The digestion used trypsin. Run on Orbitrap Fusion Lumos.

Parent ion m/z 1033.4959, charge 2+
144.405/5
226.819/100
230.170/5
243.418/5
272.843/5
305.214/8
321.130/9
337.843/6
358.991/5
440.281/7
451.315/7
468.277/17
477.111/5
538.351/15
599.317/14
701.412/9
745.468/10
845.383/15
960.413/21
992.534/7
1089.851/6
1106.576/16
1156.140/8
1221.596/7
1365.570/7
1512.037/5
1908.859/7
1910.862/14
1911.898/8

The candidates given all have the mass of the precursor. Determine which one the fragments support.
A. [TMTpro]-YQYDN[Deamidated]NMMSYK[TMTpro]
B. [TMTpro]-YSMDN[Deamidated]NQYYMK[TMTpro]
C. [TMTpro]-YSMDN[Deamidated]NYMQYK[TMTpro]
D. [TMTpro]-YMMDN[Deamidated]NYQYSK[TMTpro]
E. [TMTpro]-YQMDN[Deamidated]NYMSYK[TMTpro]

D
How many b and y ions match? 4 for A, 2 for B, 2 for C, 11 for D and 4 for E.

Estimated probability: 0.99
Ions assigned: 305.214: whole tag, 440.281: a1, 451.315: y1, 468.277: b1, 538.351: y2, 599.317: b2, 701.412: y3, 845.383: b4, 960.413: b5, 992.534: y5, 1106.576: y6, 1221.596: y7, 1365.570: b8